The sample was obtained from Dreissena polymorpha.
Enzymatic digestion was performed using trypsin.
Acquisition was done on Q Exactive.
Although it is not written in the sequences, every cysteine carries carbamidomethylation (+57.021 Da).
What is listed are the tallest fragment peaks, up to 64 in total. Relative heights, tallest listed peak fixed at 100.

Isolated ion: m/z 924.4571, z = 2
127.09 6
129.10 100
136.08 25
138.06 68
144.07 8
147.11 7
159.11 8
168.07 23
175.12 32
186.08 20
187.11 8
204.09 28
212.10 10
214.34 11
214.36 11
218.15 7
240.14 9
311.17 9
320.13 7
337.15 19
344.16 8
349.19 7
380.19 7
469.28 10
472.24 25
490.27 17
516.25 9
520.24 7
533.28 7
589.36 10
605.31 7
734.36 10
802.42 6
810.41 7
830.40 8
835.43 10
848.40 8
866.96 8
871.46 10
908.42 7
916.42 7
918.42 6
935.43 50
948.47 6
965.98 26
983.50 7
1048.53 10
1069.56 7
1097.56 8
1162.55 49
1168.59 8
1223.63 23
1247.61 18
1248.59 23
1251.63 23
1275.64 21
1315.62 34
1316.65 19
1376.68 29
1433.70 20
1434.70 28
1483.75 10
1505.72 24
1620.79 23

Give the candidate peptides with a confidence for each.
DVKETINISNEQQMAK
Match probability: 0.90

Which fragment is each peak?
y1 +K 147.11 | y2 +A 218.15 | y3 +M 349.19 | y5 +QQ 605.31 | y8 +SNE 935.43 | y10 +NI 1162.55 | y11 +I 1275.64 | y12 +T 1376.68 | y13 +E 1505.72 | y15^2+ +VK 866.96 | b4 472.24 | y1-H2O 129.10 | y9-NH3^2+ 516.25 | b9-NH3 983.50 | a2 187.11

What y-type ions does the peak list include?
y1, y2, y3, y5, y8, y10, y11, y12, y13 and y15.

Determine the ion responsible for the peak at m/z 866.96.
The identity of the m/z 866.96 peak is y15^2+: the last 15 residues (VKETINISNEQQMAK), charge 2+.

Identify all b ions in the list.
b4.

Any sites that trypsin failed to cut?
Total missed: 1 (after K3).